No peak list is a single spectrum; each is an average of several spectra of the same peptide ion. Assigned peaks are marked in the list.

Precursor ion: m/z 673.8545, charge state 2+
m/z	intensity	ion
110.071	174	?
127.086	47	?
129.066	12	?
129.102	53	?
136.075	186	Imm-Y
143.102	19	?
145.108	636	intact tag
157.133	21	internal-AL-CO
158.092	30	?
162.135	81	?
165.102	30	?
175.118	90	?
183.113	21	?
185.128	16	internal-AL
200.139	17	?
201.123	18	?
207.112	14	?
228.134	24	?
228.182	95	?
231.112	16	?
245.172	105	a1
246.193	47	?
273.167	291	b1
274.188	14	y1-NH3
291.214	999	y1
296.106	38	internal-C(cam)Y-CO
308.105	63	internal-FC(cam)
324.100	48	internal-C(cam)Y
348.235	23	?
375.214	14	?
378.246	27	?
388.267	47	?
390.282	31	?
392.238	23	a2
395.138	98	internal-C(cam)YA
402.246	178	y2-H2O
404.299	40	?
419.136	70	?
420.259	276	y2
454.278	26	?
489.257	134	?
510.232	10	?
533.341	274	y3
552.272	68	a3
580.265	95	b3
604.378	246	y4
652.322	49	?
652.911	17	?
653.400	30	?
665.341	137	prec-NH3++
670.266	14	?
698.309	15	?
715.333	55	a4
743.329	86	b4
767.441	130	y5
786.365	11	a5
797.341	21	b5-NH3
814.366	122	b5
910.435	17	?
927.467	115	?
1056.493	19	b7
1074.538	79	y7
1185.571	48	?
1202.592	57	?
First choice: (itraq4)-QFC(cam)YALEK(itraq4)
Chance of being right: 0.99
Mods: an iTRAQ 4-plex tag on the N-terminus, carbamidomethylation on C3 and an iTRAQ 4-plex tag on K8
Elemental formula: C56[13C]6H95N13[15N]2O16S
Cleavages seen: 6 of 7

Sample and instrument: The sample analysed here came from Plasmodium falciparum. Precursor fragmentation: HCD.